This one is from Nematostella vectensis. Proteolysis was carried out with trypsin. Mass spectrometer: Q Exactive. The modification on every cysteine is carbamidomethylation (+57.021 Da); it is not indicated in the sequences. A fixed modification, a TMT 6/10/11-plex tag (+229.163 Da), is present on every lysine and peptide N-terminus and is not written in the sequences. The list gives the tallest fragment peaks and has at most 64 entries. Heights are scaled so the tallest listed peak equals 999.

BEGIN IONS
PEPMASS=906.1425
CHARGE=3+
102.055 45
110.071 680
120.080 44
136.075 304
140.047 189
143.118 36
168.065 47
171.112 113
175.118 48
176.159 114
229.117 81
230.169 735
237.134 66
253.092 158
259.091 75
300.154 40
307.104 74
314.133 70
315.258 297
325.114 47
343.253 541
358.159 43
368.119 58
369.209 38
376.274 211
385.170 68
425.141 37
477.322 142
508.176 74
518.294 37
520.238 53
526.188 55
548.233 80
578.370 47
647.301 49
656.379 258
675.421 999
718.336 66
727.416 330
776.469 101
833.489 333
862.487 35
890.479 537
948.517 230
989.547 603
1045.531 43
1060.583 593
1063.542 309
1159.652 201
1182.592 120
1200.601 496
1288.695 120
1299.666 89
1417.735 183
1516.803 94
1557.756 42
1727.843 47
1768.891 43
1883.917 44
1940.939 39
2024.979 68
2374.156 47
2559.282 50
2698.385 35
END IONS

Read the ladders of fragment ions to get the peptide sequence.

The neutral mass of the precursor (m/z 906.1425, 3+) is 2715.406 Da.

y series from the C-terminal end, starting value H2O + H+ (19.018):
y1 376.274: +357.256 = K(+229.16)
y2 477.322: +101.048 = T
y3 578.370: +101.048 = T
y4 675.421: +97.051 = P
y5 776.469: +101.048 = T
y6 833.489: +57.020 = G
y7 948.517: +115.028 = D
y8 1063.542: +115.025 = D
y9 1200.601: +137.059 = H
y10 1299.666: +99.065 = V
y12 1557.756: +258.090 = maybe E + E
y(n) 2374.156: +816.400 = a gap that this step does not resolve
Beyond the last y ion, up to the whole peptide (MH+): 342.26 = L/I with the terminal +229.16

The b ladder begins at 1.007 (a proton) and is read from the N-terminus:
b1 343.253: +342.246 = L/I with the terminal +229.16
b(n) 656.379: +313.126 = a gap that this step does not resolve
b(n) 727.416: +71.037 = A
b(n) 890.479: +163.063 = Y
b(n) 989.547: +99.068 = V
b(n) 1060.583: +71.036 = A
b(n) 1159.652: +99.069 = V
b(n) 1288.695: +129.043 = E
b(n) 1417.735: +129.040 = E
b(n) 1516.803: +99.068 = V
b(n) 1768.891: +252.088 = possibly D + H
b(n) 1883.917: +115.026 = D
b(n) 1940.939: +57.022 = G

What the steps support is L<gap 313.126>AYVAVEEVHDDGTPTTK; they leave the rest open. Each L may be isoleucine.

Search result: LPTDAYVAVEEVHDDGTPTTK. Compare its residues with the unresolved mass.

- PTD: calculated 313.127, observed 313.126
Calculated mass 2715.401 Da; observed 2715.406 Da.

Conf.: almost certain, 99%
Peak annotations:
* 376.27 = y1
* 477.32 = y2
* 578.37 = y3
* 675.42 = y4
* 776.47 = y5
* 833.49 = y6
* 948.52 = y7
* 1063.54 = y8
* 1200.60 = y9
* 1299.67 = y10
* 1557.76 = y12
* 2374.16 = y20
* 343.25 = b1
* 656.38 = b4
* 727.42 = b5
* 890.48 = b6
* 989.55 = b7
* 1060.58 = b8
* 1159.65 = b9
* 1288.70 = b10
* 1417.74 = b11
* 1516.80 = b12
* 1768.89 = b14
* 1883.92 = b15
* 1940.94 = b16
* 1045.53 = y8-H2O
* 1182.59 = y9-H2O
* 315.26 = a1
* 862.49 = a6
* 143.12 = internal VA-CO
* 171.11 = internal VA
* 229.12 = internal VE
* 237.13 = internal VH
* 253.09 = internal HD
* 259.09 = internal EE
* 300.15 = internal AVE
* 314.13 = internal PTD
* 358.16 = internal VEE
* 368.12 = internal HDD
* 385.17 = internal PTDA
* 425.14 = internal HDDG
* 548.23 = internal PTDAY
* 647.30 = internal PTDAYV
* 102.06 = E immonium
* 110.07 = H immonium
* 136.08 = Y immonium
* 230.17 = cleaved tag